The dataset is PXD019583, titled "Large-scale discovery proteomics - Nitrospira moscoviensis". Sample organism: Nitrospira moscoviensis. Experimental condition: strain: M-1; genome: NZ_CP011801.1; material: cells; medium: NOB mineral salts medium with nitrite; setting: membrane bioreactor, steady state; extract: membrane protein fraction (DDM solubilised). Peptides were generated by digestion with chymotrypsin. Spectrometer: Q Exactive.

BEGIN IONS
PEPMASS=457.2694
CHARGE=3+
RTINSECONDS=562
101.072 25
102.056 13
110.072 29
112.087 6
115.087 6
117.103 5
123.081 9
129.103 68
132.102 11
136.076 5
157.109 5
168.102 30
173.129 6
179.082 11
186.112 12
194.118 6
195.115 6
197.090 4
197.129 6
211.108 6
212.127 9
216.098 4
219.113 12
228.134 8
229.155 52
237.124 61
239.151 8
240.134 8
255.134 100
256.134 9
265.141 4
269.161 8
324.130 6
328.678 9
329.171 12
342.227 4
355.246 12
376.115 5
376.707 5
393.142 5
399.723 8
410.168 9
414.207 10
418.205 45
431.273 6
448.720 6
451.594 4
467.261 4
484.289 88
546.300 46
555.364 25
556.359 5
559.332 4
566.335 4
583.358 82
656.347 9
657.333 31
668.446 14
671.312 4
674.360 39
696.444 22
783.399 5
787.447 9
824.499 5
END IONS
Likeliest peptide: RVVEVIQKGRAD
Reliability: 0.99
Modifications: none; Monoisotopic mass: 1368.7837 Da; Mass error: +1.9 ppm; Matched intensity: 48%; Cleavages seen: 6 of 11; Protein match: Small ribosomal subunit protein uS17 (rpsQ, A0A0K2G9L5); Neutral mass: 1368.786 Da; Stretches of unproven order: R1-V3, G9-D12
Ions assigned:
y4+ 418.205
y5+ 546.300
y6+ 674.360
y7+ 787.447
b3+ 355.246
b4+ 484.289
b5+ 583.358
b6+ 696.444
b7+ 824.499
y5-NH3++ 265.141
y6-H2O+ 656.347
y6-NH3+ 657.333
y6-H2O++ 328.678
y6-NH3++ 329.171
b2-NH3+ 239.151
b4-NH3+ 467.261
b5-NH3+ 566.335
a5+ 555.364
a6+ 668.446
precursor-NH3+++ 451.594
int. KGR 342.227
Imm-Q 101.072
Imm-E 102.056
Imm-R-NH3 112.087